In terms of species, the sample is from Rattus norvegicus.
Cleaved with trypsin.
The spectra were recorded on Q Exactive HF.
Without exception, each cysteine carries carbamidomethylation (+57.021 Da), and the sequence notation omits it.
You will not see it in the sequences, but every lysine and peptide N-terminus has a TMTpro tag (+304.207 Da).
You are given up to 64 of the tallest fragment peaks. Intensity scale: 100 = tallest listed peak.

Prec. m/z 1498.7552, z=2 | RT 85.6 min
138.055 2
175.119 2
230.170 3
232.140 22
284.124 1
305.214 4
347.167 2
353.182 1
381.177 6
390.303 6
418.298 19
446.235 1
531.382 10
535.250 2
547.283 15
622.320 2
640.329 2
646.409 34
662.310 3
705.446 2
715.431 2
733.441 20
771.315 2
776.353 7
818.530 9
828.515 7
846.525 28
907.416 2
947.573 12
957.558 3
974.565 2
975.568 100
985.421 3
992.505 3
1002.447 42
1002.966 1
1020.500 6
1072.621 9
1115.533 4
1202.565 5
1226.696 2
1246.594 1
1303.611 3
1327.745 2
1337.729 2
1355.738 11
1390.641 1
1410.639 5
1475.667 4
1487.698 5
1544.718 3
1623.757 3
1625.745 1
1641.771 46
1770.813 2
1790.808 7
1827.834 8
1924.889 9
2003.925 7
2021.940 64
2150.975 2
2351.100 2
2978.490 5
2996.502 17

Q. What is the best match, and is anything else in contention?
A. LLDSLEPPGEPGPSTSIPENDTVDGR (confidence 0.99)

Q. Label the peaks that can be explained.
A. 975.568 b6; 2021.940 y20; 1641.771 y16; 1002.447 y9; 646.409 b3; 846.525 b5; 232.140 y2; 733.441 b4; 418.298 b1; 2996.502 precursor; 547.283 y5; 947.573 a6; 1355.738 b10; 531.382 b2; 1924.889 y19; 818.530 a5; 1072.621 b7; 1827.834 y18; 828.515 b5-H2O; 2003.925 y20-H2O; 776.353 y7; 381.177 internal-EPPG; 390.303 a1; 1202.565 y11; 1487.698 y14; 1115.533 y10; 305.214 tag ion; 1623.757 y16-H2O; 957.558 b6-H2O; 1544.718 y15; 985.421 y9-NH3; 1303.611 y12; 662.310 y6; 2351.100 y23; 347.167 y3; 715.431 b4-H2O; 705.446 a4; 1337.729 b10-H2O; 1226.696 b9; 2150.975 y21; 1327.745 a10; 1770.813 y17; 535.250 internal-PPGEPG; 175.119 y1; 284.124 internal-PGE; 1002.966 y20-NH3^2; 446.235 y4; 1390.641 y13

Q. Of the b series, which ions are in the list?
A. b1, b2, b3, b4, b5, b6, b7, b9 and b10.

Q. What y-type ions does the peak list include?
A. y1, y2, y3, y4, y5, y6, y7, y9, y10, y11, y12, y13, y14, y15, y16, y17, y18, y19, y20, y21 and y23.